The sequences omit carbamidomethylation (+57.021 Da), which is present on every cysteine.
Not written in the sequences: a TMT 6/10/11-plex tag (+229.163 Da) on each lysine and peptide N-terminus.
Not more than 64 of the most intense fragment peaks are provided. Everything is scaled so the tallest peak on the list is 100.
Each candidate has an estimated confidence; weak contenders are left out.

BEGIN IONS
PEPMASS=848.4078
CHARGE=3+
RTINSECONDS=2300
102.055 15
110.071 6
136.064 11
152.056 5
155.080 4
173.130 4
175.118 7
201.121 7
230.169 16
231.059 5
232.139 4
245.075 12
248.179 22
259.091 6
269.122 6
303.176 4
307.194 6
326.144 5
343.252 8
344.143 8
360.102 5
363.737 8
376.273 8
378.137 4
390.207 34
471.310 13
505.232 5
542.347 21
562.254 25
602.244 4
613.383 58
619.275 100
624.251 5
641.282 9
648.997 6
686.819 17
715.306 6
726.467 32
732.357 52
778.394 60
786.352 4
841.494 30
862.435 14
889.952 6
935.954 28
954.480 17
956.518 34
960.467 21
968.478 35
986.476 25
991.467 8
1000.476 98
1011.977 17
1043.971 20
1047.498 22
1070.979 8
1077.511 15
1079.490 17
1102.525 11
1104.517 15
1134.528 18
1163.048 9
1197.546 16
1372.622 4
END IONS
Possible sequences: {"LQAALDDEEAGGRPAM(ox)EPGNGSL": "almost certain"}
Formula: C102[13C]4H172N29[15N]O40S
Calculated monoisotopic mass: 2542.2172 Da
Intensity explained: 49%
Protein match: Heterogeneous nuclear ribonucleoprotein U (HNRNPU, Q00839)
Position in protein: 38-60
Observed mass: 2542.202 Da
Stretches of unproven order: E8-R13, P14-A15, P18-G19, S22-L23
Assignments: b(17)++ (1000.476); b(13)++ (778.394); b(4) (613.383); b(7) (956.518); b(5) (726.467); b(6) (841.494); b(16)++ (935.954); b(3) (542.347); b(20)++ (1134.528); b(22)-H2O++ (1197.546); intact tag (230.169); immonium E (102.055); b(19)++ (1077.511); b(15)++ (862.435); b(2) (471.310); int. DE (245.075); b(21)++ (1163.048); int. LDD (344.143); b(1) (343.252); b(17)-H2O++ (991.467); y(2)-H2O (201.121); int. PGN (269.122); int. EE (259.091); int. DDE (360.102); int. PGNG (326.144); int. DD (231.059); int. PG (155.080)

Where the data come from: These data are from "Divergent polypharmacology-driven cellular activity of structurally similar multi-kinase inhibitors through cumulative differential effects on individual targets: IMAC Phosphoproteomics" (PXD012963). The origin of the sample is Homo sapiens. Digest: trypsin. Spectrometer: Q Exactive.